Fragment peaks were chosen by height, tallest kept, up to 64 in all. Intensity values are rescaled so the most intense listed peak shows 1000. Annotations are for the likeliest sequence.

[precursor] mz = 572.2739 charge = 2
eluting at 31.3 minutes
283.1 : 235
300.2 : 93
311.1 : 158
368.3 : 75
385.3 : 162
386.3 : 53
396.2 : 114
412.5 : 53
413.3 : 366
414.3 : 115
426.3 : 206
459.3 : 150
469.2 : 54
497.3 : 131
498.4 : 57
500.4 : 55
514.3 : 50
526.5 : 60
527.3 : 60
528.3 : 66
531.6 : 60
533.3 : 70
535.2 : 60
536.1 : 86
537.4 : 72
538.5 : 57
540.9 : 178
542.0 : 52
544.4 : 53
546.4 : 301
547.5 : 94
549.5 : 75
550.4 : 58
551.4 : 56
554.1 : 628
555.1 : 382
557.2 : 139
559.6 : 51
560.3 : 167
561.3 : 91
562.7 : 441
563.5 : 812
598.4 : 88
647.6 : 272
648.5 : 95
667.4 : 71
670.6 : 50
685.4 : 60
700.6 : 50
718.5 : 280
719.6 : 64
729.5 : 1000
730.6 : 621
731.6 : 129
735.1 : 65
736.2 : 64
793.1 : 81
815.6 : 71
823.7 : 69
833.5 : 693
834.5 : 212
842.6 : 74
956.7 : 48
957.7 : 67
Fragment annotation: 283.1 (a_2) | 385.3 (y_3-NH3) | 386.3 (y_3-NH3 isotope) | 426.3 (b_3) | 459.3 (y_4) | 469.2 (a_4) | 497.3 (b_4) | 498.4 (b_4 isotope) | 528.3 (y_5-H2O) | 546.4 (y_5) | 547.5 (y_5 isotope) | 563.5 (precursor-H2O^2) | 598.4 (b_5) | 647.6 (y_6) | 648.5 (y_6 isotope) | 667.4 (b_6-H2O) | 685.4 (b_6) | 718.5 (y_7) | 719.6 (y_7 isotope) | 815.6 (y_8-H2O) | 833.5 (y_8) | 834.5 (y_8 isotope)
Peptide: FYDATSGQVR
Conf.: 0.99
Chemical formula: C50H74N14O17
Theoretical neutral mass: 1142.5356 Da
Explained intensity: 40%
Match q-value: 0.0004
Taxon: Butyrivibrio fibrisolvens
Measured neutral mass: 1142.533 Da

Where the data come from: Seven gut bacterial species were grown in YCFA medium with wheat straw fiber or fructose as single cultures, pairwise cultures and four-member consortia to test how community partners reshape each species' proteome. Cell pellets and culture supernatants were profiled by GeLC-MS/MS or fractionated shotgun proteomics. The digesting enzyme was trypsin. The method of fragmentation was CID. Expect fragment mass errors of up to 0.5 m/z.